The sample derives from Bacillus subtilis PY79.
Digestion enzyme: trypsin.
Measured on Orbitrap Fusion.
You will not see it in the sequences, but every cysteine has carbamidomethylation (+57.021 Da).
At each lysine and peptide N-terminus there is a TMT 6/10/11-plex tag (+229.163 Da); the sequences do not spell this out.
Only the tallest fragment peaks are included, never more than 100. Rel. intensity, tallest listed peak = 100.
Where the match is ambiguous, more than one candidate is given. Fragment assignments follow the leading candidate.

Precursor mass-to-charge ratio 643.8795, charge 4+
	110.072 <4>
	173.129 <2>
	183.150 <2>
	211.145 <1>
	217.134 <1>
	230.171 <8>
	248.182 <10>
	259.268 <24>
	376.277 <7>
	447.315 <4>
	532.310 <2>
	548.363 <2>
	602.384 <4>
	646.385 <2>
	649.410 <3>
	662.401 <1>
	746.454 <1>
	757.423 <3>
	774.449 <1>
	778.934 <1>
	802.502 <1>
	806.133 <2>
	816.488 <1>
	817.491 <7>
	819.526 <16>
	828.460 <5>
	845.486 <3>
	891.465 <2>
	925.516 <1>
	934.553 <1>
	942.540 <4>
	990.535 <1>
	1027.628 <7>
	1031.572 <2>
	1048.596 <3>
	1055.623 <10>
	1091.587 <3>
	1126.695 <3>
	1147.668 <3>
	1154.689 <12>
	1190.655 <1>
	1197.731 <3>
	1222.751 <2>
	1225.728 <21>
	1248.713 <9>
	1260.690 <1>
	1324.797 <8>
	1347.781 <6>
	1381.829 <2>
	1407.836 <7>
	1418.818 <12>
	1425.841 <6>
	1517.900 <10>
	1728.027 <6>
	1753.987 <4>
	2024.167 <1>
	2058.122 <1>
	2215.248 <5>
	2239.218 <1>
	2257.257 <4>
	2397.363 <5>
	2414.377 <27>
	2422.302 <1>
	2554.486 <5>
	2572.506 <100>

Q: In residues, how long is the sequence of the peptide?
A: Number of residues: 19.

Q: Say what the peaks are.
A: 376.277 y1 | 819.526 y5 | 934.553 y6 | 1048.596 y7 | 1147.668 y8 | 1248.713 y9 | 1347.781 y10 | 1418.818 y11 | 1517.900 y12 | 1728.027 y14 | 2024.167 y17 | 646.385 b3 | 774.449 b4 | 845.486 b5 | 942.540 b6 | 1055.623 b7 | 1154.689 b8 | 1225.728 b9 | 1324.797 b10 | 1425.841 b11 | 1753.987 b14 | 602.384 y3-NH3 | 802.502 y5-NH3 | 1031.572 y7-NH3 | 532.310 b2-NH3 | 757.423 b4-NH3 | 828.460 b5-NH3 | 925.516 b6-NH3 | 1407.836 b11-H2O | 746.454 a4 | 817.491 a5 | 1027.628 a7 | 1126.695 a8 | 1197.731 a9 | 2572.506 p | 183.150 internal-PI-CO | 211.145 internal-PI | 230.171 intact tag

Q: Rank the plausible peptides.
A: YRPQAPIVAVTVNDSISRK [confident, 99%]

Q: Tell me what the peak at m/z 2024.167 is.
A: mz=2024.167; ion=y17; description=the last 17 residues (PQAPIVAVTVNDSISRK), charge 1+

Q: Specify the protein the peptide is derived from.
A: Pyruvate kinase (pyk, P80885), residues 392 to 410.

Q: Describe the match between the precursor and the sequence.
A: The calculated m/z equals 643.8798; accordingly, the error equals -0.5 ppm.